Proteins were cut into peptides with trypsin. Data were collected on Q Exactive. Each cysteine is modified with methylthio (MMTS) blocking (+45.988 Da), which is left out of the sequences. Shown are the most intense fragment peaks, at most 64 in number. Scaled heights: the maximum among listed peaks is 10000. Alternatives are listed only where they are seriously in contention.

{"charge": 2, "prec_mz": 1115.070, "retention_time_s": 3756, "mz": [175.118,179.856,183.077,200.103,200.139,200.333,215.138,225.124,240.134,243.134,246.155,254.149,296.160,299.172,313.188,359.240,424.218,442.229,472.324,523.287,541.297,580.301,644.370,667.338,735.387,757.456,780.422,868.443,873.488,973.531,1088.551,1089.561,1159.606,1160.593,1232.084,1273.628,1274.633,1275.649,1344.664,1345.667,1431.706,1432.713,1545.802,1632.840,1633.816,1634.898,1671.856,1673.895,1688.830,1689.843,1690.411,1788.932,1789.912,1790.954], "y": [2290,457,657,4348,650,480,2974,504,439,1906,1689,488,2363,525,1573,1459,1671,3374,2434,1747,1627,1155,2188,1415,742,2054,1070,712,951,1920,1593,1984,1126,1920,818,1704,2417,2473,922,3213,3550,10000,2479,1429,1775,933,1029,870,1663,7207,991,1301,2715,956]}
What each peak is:
175.118 → y1 +R
246.155 → y2 +A
359.240 → y3 +I
472.324 → y4 +I
644.370 → y6 +GD
757.456 → y7 +I
973.531 → y9 +TD
1088.551 → y10 +D
1159.606 → y11 +A
580.301 → y11^2
1273.628 → y12 +N
1344.664 → y13 +A
1431.706 → y14 +S
1688.830 → y17 +GSI
243.134 → b2 +EI
442.229 → b4 +AQ
541.297 → b5 +V
225.124 → b2-H2O
296.160 → b3-H2O
424.218 → b4-H2O
523.287 → b5-H2O
667.338 → b7-H2O
780.422 → b8-H2O
868.443 → b9-NH3
215.138 → a2
200.103 → int AQ
299.172 → int AQV
313.188 → int IAQ
1089.561 → y10 iso1
1274.633 → y12 iso1
Best hit: EIAQVGSISANADTDIGDIIAR (almost certain, 99%)
PTMs: none
Elemental formula: C93H157N27O36
Calculated monoisotopic mass: 2228.1285 Da
Share of listed intensity explained: 55%
Bonds covered: 15 of 21
Observed mass: 2228.125 Da
Stretches of unproven order: E1-I2, A3-Q4, G6-I8, T14-D15, G17-D18